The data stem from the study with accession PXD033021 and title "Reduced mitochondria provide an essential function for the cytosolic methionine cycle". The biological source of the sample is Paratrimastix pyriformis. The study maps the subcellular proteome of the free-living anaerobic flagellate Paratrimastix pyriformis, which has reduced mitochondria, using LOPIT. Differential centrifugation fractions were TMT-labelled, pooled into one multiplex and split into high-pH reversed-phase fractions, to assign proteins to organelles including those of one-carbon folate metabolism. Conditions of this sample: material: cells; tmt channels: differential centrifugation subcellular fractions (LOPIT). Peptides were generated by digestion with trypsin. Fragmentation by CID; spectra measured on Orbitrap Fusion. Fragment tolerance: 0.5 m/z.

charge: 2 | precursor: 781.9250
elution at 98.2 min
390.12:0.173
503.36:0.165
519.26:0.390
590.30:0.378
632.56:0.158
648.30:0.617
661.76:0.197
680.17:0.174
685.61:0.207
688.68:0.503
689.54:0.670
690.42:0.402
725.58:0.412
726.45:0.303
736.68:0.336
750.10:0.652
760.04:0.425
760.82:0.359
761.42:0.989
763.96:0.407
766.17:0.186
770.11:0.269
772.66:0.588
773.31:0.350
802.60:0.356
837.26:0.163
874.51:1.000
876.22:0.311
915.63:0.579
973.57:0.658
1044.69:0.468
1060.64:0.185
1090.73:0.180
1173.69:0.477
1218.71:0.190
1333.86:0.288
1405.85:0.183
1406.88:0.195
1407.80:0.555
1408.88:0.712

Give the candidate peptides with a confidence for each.
[TMT6plex]-C[Carbamidomethyl]EELIVSGTIGR 99%

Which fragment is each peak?
- 390.12: b1
- 503.36: y5
- 519.26: b2
- 590.30: y6
- 648.30: b3
- 689.54: y7
- 761.42: b4
- 772.66: prec-H2O++
- 802.60: y8
- 874.51: b5
- 915.63: y9
- 973.57: b6
- 1044.69: y10
- 1060.64: b7
- 1173.69: y11
- 1218.71: b9

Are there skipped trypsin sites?
No missed sites.

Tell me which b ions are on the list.
b1, b2, b3, b4, b5, b6, b7 and b9.